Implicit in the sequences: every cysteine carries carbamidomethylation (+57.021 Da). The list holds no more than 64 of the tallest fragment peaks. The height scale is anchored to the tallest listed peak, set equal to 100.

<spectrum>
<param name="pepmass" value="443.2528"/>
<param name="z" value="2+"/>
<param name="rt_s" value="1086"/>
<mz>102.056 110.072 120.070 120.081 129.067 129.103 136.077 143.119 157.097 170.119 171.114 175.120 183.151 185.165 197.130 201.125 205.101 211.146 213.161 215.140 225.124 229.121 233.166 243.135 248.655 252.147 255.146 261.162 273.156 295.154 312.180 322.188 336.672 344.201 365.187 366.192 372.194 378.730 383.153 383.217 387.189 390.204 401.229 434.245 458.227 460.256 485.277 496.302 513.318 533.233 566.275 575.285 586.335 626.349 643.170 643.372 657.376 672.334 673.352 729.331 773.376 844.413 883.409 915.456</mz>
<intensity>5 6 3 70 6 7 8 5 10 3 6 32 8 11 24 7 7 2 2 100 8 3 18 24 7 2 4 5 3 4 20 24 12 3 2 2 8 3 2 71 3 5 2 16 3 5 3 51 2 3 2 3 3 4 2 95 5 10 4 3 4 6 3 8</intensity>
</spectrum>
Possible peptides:
1. ELFLAHR | 0.98
Mods: none
Formula: C41H64N12O10
Theoretical neutral mass: 884.4868 Da
Precursor mass error: +4.7 ppm
Cleavages seen: 6 of 6
Peaks accounted for:
  102.056 a1
  110.072 immonium H
  120.081 immonium F
  175.120 y1
  215.140 a2
  225.124 b2-H2O
  233.166 internal-LF-CO
  243.135 b2
  248.655 y4^2
  261.162 internal-LF
  295.154 y2-NH3
  312.180 y2
  322.188 y5^2
  366.192 y3-NH3
  372.194 b3-H2O
  378.730 y6^2
  383.217 y3
  390.204 b3
  434.245 parent-H2O^2
  485.277 b4-H2O
  496.302 y4
  626.349 y5-NH3
  643.372 y5

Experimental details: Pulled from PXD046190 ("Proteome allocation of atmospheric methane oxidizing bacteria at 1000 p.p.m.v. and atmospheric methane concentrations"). The study's record names Methylocystis rosea SV97 and Methylocapsa palsarum. The study asks how atmospheric methane-oxidizing bacteria adjust their proteome to grow on air. Filter cultures of three strains (Methylocapsa gorgona MG08, Methylocystis rosea SV97, Methylocapsa palsarum NE2) were grown on air (~1.9 p.p.m.v. CH4) for seven months or on ~1000 p.p.m.v. CH4 in air for two weeks. Their proteomes were compared by label-free LC-MS/MS. The sample: strain: MG08; material: cells from filter culture. Digest: trypsin. Fragmentation: HCD; instrument: Orbitrap Exploris 480.